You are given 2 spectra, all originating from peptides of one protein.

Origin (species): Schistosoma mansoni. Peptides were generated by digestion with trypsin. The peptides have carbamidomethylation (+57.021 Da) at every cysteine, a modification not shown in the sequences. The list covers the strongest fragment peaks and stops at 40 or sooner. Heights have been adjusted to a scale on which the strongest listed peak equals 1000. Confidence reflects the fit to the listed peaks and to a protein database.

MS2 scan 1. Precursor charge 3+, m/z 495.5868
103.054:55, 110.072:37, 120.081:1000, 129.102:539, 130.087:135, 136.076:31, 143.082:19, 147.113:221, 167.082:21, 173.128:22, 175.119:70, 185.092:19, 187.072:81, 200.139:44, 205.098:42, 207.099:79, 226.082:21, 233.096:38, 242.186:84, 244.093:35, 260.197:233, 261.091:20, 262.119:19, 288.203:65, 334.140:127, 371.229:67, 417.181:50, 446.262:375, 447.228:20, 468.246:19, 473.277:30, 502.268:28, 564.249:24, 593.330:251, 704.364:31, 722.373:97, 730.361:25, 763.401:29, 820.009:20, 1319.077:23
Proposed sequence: LKEMFNEFGEIK
How sure: 0.99
What each peak is:
- y1, 147.113
- y2, 260.197
- y4, 446.262
- y5, 593.330
- y6, 722.373
- b2, 242.186
- b3, 371.229
- b4, 502.268
- y1-H2O, 129.102
- y1-NH3, 130.087
- y6-H2O, 704.364
- GE internal, 187.072
- FG internal, 205.098
- NE-H2O internal, 226.082
- EM-CO internal, 233.096
- NE internal, 244.093
- EM internal, 261.091
- FN internal, 262.119
- EFG internal, 334.140
- FGEI internal, 447.228
- F immonium, 120.081

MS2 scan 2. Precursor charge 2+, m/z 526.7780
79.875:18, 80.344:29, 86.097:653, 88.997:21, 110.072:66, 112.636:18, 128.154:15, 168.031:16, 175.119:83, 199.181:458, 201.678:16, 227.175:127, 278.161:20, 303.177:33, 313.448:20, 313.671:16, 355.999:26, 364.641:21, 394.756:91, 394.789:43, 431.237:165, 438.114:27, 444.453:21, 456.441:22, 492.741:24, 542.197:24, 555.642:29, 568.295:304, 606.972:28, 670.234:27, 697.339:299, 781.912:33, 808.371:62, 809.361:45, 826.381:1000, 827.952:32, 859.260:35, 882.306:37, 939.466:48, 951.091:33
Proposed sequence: LIEEHQQR
How sure: 0.99
What each peak is:
- y1, 175.119
- y2, 303.177
- y3, 431.237
- y4, 568.295
- y5, 697.339
- y6, 826.381
- y7, 939.466
- b2, 227.175
- y6-H2O, 808.371
- y6-NH3, 809.361
- a2, 199.181
- L/I immonium, 86.097
- H immonium, 110.072

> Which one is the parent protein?
Polyadenylate-binding protein (G4VQ61).

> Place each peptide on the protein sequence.
LKEMFNEFGEIK (208-219), LIEEHQQR (381-388).

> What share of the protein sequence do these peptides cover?
The sequence coverage is 20 of 726 residues, equal to 3%.